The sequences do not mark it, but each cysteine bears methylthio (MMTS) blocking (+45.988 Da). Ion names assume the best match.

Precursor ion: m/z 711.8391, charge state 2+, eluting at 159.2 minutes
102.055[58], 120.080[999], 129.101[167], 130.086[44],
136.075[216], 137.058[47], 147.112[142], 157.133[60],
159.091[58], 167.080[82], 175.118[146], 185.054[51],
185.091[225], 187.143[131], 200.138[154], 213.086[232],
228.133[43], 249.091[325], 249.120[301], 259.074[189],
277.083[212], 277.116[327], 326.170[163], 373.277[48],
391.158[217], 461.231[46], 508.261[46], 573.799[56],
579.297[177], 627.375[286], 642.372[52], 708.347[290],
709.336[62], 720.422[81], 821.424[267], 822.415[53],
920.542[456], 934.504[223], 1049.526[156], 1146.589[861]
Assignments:
| m/z | ion |
|---|---|
| 175.118 | y1 +R |
| 508.261 | y3 +WF |
| 579.297 | y4 +A |
| 708.347 | y5 +E |
| 821.424 | y6 +L |
| 934.504 | y7 +L |
| 1049.526 | y8 +D |
| 1146.589 | y9 +P |
| 573.799 | y9^2 |
| 277.083 | b2 +M(+15.99)E |
| 213.086 | b2-CH4SO |
| 259.074 | b2-H2O |
| 249.091 | a2 |
| 326.170 | int(PDL) |
| 102.055 | imm. E |
| 120.080 | imm. F |
| 159.091 | imm. W |
Interpretation: M(+15.99)EPDLLEAWFR
Certainty: 99%
Formula: C65H95N15O19S | Monoisotopic mass: 1421.6649 Da | Precursor error: -0.9 ppm | Intensity explained: 58% | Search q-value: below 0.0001 | Taxon: Saccharomyces cerevisiae | Precursor neutral mass: 1421.664 Da | Stretches of unproven order: M1-E2, W9-F10
Apparently also in the isolation window: FENISLAEFILK [z=2] - y1 147.112, b2 277.116, y3 373.277, b3 391.158, y6 720.422, y8 920.542

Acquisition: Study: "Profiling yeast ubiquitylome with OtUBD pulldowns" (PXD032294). Origin (species): Saccharomyces cerevisiae. Conditions of this sample: material: whole cell lysate, affinity pulldown eluate; medium: YPD; time: mid-exponential phase. Protease for the digest: trypsin. The instrument was Q Exactive.